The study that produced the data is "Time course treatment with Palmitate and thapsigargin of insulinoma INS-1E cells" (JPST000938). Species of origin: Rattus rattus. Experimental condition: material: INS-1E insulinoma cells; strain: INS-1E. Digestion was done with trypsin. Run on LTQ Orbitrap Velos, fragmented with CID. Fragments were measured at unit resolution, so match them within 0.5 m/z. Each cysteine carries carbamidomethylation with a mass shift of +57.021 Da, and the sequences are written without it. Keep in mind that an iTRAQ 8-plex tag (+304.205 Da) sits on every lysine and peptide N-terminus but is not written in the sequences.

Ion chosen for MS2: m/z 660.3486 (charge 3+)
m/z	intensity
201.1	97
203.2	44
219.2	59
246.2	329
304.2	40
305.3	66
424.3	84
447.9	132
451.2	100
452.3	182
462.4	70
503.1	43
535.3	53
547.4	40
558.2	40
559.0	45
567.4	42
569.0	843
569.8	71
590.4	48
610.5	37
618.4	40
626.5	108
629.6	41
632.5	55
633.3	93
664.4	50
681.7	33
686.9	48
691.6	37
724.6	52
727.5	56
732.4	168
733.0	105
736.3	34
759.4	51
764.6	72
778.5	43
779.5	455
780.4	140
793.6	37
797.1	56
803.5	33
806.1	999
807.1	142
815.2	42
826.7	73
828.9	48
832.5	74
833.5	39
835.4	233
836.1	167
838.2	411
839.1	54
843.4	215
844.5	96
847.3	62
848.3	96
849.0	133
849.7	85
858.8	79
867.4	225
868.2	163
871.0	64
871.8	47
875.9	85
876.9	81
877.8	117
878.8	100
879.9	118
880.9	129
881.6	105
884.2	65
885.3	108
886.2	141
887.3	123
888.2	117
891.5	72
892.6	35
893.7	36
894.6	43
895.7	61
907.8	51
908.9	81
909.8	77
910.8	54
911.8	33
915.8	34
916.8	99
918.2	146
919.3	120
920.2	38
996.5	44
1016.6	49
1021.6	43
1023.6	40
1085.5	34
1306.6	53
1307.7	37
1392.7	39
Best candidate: FM(+15.99)EDIEKSEAR, near certain, 99%
Share of listed intensity explained: 24% | Bonds covered: 7 of 10 | Source protein: Endoribonuclease Dicer (Dicer1, A6JER2) | Order not fixed by the main ion series: M2-E3, S8-E9, A10-R11
Peak annotations:
246.2,y2
424.3,a1
447.9,y5(2+)
452.3,b1
462.4,y4
569.0,y7(2+)
626.5,y8(2+)
759.4,b7(2+)
764.6,y10(2+)
843.4,b4
844.5,b4 M+1
867.4,b9(2+)
894.6,y5
1023.6,y6
1085.5,b6